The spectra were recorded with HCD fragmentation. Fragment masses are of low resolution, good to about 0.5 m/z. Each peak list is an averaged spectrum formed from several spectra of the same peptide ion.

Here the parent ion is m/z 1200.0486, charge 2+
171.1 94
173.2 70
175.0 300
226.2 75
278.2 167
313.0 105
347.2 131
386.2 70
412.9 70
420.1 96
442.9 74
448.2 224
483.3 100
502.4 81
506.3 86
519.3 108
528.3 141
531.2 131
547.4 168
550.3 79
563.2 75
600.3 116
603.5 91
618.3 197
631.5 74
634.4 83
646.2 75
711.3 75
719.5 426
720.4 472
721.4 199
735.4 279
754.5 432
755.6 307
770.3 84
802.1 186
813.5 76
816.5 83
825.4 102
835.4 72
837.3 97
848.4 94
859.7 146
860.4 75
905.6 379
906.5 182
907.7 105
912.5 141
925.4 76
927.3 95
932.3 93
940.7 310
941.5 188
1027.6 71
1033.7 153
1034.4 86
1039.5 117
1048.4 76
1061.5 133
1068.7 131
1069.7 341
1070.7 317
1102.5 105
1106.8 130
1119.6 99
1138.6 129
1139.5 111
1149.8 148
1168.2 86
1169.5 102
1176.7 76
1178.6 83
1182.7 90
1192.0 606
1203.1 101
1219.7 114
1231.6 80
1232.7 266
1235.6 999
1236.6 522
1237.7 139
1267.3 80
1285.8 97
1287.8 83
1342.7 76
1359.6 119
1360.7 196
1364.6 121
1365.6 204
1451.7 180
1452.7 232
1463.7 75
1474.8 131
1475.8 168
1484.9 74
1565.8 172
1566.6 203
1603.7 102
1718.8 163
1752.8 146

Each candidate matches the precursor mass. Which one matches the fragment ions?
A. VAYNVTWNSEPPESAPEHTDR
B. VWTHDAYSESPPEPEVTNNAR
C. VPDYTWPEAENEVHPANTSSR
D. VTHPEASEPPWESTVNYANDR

A - VAYNVTWNSEPPESAPEHTDR.

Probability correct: 0.99
Fragment assignments:
  1235.6 y11
  1192.0 prec-NH3^2
  1236.6 y11 M+1
  754.5 y6
  175.0 y1
  448.2 b4
  618.3 y11^2
  1451.7 y13
  1565.8 y14
  547.4 b5
  1033.7 y18^2
  912.5 y8
  528.3 y4
  1138.6 y10
  1364.6 y12
  1139.5 y10 M+1
  519.3 a5
  825.4 y7
  420.1 a4
  171.1 b2
  816.5 b7-H2O
  631.5 b6-NH3